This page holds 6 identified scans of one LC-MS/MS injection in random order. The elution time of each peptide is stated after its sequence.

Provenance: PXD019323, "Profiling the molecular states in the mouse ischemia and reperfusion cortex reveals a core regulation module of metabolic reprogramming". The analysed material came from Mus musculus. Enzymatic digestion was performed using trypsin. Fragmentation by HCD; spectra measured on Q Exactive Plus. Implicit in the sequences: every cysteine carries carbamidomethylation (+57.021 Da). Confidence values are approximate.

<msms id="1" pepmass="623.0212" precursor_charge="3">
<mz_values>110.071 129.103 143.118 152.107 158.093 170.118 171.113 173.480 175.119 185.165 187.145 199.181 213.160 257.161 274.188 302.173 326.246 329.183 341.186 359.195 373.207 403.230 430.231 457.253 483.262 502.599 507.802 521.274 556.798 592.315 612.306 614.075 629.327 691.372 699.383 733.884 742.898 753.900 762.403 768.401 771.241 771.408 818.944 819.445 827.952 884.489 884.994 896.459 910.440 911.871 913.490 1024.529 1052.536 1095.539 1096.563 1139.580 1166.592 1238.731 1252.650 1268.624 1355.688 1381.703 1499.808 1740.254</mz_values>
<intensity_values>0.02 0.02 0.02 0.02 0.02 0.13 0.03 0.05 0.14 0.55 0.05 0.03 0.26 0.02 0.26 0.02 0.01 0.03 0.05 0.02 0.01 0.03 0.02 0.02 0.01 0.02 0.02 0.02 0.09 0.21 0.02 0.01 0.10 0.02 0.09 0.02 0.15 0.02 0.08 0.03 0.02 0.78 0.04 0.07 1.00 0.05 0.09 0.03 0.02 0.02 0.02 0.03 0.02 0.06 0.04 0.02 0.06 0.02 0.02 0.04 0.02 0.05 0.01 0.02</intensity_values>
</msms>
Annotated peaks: y14++ (827.952), y13++ (771.408), a2 (185.165), b2 (213.160), y2 (274.188), y10++ (592.315), y12++ (742.898), y1 (175.119), y5 (629.327), y11++ (699.383), y15++ iso1 (884.994), y9++ (556.798), y13-H2O++ (762.403), y14-NH3++ (819.445), y10-NH3 (1166.592), y15++ (884.489), int GSK[+86.0368]-H2O (341.186), y14-H2O++ (818.944), y3 (403.230), y6-NH3 (768.401), y8-NH3 (1024.529), int LG (171.113), y7-NH3 (896.459), int GSK[+86.0368]A (430.231), int GSK[+86.0368] (359.195), y7++ (457.253), y2-NH3 (257.161), int SK[+86.0368] (302.173), y7 (913.490), y12-H2O++ (733.884), y1-NH3 (158.093), int LG-CO (143.118), y8++ (521.274), b11 (1238.731), y5-NH3 (612.306), int SK[+86.0368]A (373.207), b3 (326.246)
Peptide candidates: {"VILGSK[+86.0368]AAQQRPEEVR": "strong, 90%"}
Retention time: 17.4 min

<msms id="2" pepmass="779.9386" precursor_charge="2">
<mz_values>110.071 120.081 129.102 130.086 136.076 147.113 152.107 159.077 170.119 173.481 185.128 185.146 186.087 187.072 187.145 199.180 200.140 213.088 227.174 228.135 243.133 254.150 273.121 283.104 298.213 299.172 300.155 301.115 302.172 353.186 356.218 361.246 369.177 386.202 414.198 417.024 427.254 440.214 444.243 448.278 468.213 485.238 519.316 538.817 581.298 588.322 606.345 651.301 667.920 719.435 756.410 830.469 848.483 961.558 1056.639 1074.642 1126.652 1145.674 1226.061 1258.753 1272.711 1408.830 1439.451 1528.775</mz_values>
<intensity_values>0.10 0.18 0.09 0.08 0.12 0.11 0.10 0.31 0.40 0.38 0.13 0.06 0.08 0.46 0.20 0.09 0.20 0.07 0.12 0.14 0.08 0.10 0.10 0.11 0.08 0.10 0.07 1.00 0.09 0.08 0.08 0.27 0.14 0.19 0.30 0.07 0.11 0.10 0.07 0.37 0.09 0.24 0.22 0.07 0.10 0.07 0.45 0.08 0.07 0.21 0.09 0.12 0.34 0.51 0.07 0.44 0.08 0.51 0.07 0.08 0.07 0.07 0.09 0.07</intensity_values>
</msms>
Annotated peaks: b3 (301.115), y10 (1145.674), y8 (961.558), b2 (187.072), y5 (606.345), y9 (1074.642), y3 (448.278), y7 (848.483), a2 (159.077), b4 (414.198), y2 (361.246), b5 (485.238), y4 (519.316), y6 (719.435), int NI-CO (200.140), a4 (386.202), int NI (228.135), int IA (185.128), y7-H2O (830.469), y1 (147.113), b3-H2O (283.104), int ALLE (427.254), int ANI (299.172), b6-NH3 (581.298), a3 (273.121), b5-NH3 (468.213), int SK[+86.0368] (302.172), y1-H2O (129.102), int IAL (298.213), y11 (1258.753), y1-NH3 (130.086), int LLE (356.218), int AN (186.087), int LE (243.133), y9-H2O (1056.639)
Peptide candidates: {"DANIALLELSASK[+86.0368]K": "strong, 90%"}
Retention time: 38.6 min

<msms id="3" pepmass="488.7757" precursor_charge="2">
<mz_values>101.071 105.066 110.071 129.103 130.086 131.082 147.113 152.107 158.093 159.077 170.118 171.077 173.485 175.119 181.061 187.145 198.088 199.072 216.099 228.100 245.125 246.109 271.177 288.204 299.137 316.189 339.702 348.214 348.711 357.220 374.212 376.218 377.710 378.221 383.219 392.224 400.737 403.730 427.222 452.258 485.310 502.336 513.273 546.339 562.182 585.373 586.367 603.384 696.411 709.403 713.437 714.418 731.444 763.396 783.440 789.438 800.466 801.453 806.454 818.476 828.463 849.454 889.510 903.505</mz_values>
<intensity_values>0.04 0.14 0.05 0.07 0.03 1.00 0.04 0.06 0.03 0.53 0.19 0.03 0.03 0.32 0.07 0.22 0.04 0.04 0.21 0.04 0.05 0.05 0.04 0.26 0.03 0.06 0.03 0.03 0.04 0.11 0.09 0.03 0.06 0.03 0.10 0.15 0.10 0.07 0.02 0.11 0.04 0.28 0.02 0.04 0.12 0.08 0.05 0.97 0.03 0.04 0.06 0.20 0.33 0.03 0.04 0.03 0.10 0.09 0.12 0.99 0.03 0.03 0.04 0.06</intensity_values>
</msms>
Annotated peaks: a2 (131.082), y6 (818.476), y4 (603.384), b2 (159.077), y5 (731.444), y1 (175.119), y3 (502.336), y2 (288.204), int SQ (216.099), y5-NH3 (714.418), y5-H2O++ (357.220), y6-H2O (800.466), y6-H2O++ (400.737), y6-NH3 (801.453), y4-H2O (585.373), y5-H2O (713.437), int TK[+86.0368] (316.189), b3 (246.109), b3-H2O (228.100), y7 (889.510), int SQ-H2O (198.088), y2-NH3 (271.177), immonium Q (101.071), y3-NH3 (485.310), y1-NH3 (158.093)
Peptide candidates: {"SASQTK[+86.0368]LR": "strong, 90%"}
Retention time: 8.1 min

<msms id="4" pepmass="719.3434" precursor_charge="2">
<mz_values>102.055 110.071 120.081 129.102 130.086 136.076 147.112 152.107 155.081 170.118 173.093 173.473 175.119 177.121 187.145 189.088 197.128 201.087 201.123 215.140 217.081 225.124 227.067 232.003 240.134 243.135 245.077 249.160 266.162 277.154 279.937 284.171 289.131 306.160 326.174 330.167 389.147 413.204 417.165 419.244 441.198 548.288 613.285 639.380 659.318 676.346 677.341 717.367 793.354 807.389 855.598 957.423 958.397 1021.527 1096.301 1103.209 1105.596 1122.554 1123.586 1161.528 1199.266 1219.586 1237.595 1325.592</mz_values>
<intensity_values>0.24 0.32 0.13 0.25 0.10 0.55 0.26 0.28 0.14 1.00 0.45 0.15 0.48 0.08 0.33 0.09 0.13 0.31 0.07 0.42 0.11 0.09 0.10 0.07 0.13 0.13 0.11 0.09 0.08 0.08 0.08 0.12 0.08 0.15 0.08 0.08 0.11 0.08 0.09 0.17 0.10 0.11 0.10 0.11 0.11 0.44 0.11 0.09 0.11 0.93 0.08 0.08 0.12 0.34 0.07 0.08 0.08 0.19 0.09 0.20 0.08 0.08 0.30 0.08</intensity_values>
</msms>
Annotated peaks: y6 (807.389), y1 (175.119), a2 (173.093), y5 (676.346), y7 (1021.527), b2 (201.087), y9 (1237.595), immonium E (102.055), y3 (419.244), y2 (306.160), y4 (548.288), y5-NH3 (659.318), int MQE (389.147), b5-H2O (613.285), b4 (417.165), y9-H2O (1219.586), y2-NH3 (289.131), y5-NH3++ (330.167)
Peptide candidates: {"AEDTK[+86.0368]MQEIMR": "strong, 90%"}
Retention time: 25.3 min

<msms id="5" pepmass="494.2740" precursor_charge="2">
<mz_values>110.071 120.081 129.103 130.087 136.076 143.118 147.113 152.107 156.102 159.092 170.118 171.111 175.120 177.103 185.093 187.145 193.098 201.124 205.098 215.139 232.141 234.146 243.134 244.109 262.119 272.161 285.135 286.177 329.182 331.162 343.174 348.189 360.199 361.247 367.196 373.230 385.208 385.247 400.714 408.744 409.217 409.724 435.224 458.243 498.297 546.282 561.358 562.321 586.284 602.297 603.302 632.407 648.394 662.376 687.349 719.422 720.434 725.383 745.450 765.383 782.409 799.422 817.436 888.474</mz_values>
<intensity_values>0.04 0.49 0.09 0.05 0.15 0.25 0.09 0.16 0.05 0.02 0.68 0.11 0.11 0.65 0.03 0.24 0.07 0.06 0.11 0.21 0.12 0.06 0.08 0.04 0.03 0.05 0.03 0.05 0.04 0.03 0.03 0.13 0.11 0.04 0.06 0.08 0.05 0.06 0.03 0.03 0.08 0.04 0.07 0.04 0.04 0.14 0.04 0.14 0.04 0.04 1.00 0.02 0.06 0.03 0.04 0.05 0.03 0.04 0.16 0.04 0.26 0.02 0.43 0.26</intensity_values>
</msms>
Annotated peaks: y5 (603.302), y6 (817.436), y7 (888.474), a2 (143.118), y4 (546.282), y2 (232.141), y3 (360.199), b2 (171.111), y1 (175.120), y6++ (409.217), b3 (385.247), int K[+86.0368]GW (458.243), y5-NH3 (586.284), y3-NH3 (343.174), y6-NH3++ (400.714), immonium W (159.092)
Peptide candidates: {"VAK[+86.0368]GWQGR": "strong, 90%"}
Retention time: 12.7 min

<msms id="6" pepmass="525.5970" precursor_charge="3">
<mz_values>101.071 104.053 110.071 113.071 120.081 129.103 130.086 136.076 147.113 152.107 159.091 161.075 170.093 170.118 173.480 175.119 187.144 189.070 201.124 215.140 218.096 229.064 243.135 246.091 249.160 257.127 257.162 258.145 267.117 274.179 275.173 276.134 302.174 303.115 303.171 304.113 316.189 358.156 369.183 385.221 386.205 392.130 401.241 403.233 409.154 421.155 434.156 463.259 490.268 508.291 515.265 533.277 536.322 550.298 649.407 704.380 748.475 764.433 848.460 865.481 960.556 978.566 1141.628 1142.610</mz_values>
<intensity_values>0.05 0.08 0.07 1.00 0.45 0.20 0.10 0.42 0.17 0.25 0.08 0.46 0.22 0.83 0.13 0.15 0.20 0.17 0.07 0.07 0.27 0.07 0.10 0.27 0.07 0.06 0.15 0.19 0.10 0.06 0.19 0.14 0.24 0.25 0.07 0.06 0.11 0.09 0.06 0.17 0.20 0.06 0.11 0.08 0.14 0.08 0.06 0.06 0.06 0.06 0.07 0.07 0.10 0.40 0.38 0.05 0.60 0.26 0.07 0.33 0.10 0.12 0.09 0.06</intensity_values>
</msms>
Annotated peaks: a2 (161.075), immonium F (120.081), immonium Y (136.076), y4 (550.298), y6 (865.481), y5 (764.433), b3 (303.115), y1-H2O (129.103), y3-NH3 (386.205), y2 (275.173), y2-NH3 (258.145), y3-H2O (385.221), y1 (147.113), b2 (189.070), y2-H2O (257.162), int NMY (409.154), y7 (978.566), y7-H2O (960.556), y1-NH3 (130.086), y8 (1141.628), immonium M (104.053), y3 (403.233), y6-NH3 (848.460), y4-NH3 (533.277), int K[+86.0368]FQ (490.268), int TK[+86.0368]F (463.259), b4 (434.156), immonium Q (101.071)
Peptide candidates: {"GMNMYLTK[+86.0368]FQQK": "strong, 90%"}
Retention time: 33.3 min